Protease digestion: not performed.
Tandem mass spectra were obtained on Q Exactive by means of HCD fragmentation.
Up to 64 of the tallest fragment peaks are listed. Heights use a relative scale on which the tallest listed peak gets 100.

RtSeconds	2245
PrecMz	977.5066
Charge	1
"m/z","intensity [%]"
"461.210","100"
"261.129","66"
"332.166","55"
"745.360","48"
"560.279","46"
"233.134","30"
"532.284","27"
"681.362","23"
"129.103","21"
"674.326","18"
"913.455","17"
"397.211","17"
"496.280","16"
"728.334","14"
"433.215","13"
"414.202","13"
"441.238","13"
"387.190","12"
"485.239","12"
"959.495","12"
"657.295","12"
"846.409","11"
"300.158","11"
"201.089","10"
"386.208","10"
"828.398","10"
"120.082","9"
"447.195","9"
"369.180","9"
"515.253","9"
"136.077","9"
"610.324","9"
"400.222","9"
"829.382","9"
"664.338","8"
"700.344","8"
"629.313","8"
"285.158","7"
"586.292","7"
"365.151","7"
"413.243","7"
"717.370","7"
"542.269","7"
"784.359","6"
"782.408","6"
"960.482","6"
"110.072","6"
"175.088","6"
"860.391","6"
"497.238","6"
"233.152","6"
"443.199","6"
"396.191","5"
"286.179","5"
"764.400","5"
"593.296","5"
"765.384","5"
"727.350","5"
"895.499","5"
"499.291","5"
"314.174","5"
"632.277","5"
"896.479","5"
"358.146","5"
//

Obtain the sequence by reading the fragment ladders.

Neutral precursor mass: 976.499 Da, from m/z 977.5066 at charge 1+.

We read the b series from the N-terminus, starting from a proton (1.007):
b2 261.129: +260.122 = a gap that may be L/I + M(+15.99), or P + Y (this step gives no order)
b3 332.166: +71.037 = A
b4 461.210: +129.044 = E
b5 560.279: +99.069 = V
b6 674.326: +114.047 = N
b7 745.360: +71.034 = A
b8 846.409: +101.049 = T
Remaining mass between the last b ion and MH+ - H2O: 113.09 = L/I

What the steps support is [gap 260.122]AEVNATL; they leave the rest open. L is written for L/I.

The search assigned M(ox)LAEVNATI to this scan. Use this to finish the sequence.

The gap of 260.122 is M(ox)L, calculated 260.119.
The whole peptide comes to 976.490 Da, against 976.499 measured.

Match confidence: 0.99
Peak identities: b4+ (461.210), b2+ (261.129), b3+ (332.166), b7+ (745.360), b5+ (560.279), a2+ (233.134), a5+ (532.284), b7-CH4SO+ (681.362), b6+ (674.326), b4-CH4SO+ (397.211), b5-CH4SO+ (496.280), b7-NH3+ (728.334), a4+ (433.215), int(AEVN) (414.202), parent-H2O+ (959.495), b6-NH3+ (657.295), b8+ (846.409), int(AEV) (300.158), int(AE) (201.089), int(VNAT) (386.208), b8-H2O+ (828.398), b6-CH4SO+ (610.324), y4-H2O+ (400.222), b8-NH3+ (829.382), y6-NH3+ (629.313), int(VNA) (285.158), int(LAEV) (413.243), a7+ (717.370), b5-H2O+ (542.269), b8-CH4SO+ (782.408), parent-NH3+ (960.482), y2+ (233.152), b4-H2O+ (443.199), y3-H2O+ (286.179), b7-H2O+ (727.350), y5-H2O+ (499.291), int(LAE) (314.174)